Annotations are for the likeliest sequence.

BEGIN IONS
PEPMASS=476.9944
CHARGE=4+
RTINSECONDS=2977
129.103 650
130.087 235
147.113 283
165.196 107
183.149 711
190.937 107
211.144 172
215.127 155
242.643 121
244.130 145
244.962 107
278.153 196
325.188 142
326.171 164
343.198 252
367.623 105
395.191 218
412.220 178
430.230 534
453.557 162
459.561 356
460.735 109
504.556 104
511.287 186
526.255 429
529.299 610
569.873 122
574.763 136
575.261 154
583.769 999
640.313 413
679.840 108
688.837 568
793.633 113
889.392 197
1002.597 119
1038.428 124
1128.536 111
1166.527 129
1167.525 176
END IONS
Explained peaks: 129.103 = y1-H2O | 130.087 = y1-NH3 | 147.113 = y1 | 183.149 = int PI-CO | 211.144 = int PI | 244.130 = b2 | 278.153 = y2 | 325.188 = b3-H2O | 326.171 = b3-NH3 | 343.198 = b3 | 412.220 = b4-H2O | 430.230 = b4 | 459.561 = y11+++ | 460.735 = y7++ | 511.287 = b5-H2O | 526.255 = y8++ | 529.299 = b5 | 574.763 = y9-H2O++ | 575.261 = y9-NH3++ | 583.769 = y9++ | 640.313 = y10++ | 688.837 = y11++ | 1166.527 = y9 | 1167.525 = y9 isotope
Peptide: DKVSVPIDMNDREKMK
P(correct): 99%
Modified residues: none; Calculated monoisotopic mass: 1903.9496 Da; Protein match: T-complex protein 1 subunit gamma (LOC113503333, A0A7E5WJN2); Location: 140-155; Taxon: Trichoplusia ni; Observed mass: 1903.948 Da; Residues the ladder does not order: D1-K2, N10-K14

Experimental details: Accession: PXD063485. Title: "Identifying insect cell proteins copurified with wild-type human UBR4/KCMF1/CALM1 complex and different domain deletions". Source organism: Trichoplusia ni. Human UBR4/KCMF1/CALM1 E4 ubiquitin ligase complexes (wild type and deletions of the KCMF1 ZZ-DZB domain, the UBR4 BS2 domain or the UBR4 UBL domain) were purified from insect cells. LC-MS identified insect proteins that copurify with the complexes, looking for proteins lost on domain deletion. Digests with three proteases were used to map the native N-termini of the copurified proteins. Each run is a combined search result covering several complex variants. The protease used was Asp-N. Instrument and fragmentation method: Orbitrap Exploris 480, HCD.